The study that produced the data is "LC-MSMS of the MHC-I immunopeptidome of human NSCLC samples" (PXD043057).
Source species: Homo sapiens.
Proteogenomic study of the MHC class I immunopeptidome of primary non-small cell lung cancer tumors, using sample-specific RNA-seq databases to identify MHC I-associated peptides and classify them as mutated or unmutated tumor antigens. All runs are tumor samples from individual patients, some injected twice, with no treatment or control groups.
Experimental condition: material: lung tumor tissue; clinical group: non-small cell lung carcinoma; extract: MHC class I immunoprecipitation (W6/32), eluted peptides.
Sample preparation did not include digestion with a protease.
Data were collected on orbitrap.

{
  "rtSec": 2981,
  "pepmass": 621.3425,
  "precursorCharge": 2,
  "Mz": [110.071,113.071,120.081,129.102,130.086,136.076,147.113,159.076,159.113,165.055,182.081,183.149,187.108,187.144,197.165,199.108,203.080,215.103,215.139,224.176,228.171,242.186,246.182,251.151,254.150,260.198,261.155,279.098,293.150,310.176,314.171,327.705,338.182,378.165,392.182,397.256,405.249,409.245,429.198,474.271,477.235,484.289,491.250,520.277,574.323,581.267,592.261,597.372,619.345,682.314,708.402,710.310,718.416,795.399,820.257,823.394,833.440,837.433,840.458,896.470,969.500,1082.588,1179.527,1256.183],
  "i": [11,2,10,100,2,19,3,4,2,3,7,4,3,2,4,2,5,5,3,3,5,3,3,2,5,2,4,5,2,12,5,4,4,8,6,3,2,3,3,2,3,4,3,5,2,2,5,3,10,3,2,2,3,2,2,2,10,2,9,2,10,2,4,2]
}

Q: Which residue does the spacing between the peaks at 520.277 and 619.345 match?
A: Gap: 99.068 | Match: valine (V) | Residue mass: 99.068

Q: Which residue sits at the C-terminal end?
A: Y = tyrosine.

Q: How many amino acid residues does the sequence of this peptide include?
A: 10 residues in total.

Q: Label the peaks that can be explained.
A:
y1: 182.081
y2: 310.176
y3: 409.245
y7: 837.433
b2: 242.186
b3: 405.249
b4: 520.277
b5: 619.345
b6: 718.416
b7: 833.440
y2-17: 293.150
b2-18: 224.176
internal DVV: 314.171
internal YDV: 378.165
internal LYD: 392.182
internal DVVD: 429.198
internal YDVV: 477.235
internal LYDV: 491.250
immonium Y: 136.076

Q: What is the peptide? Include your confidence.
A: {"KLYDVVDVKY": "almost certain"}
Looks chimeric with: GTLEDQLSHLK, charge 2, m/z 620.83; its peaks: y1 147.113, b2 159.076, y2 260.198, y3 397.256, y4 484.289, y5 597.372, y7 840.458, y8 969.500, y9 1082.588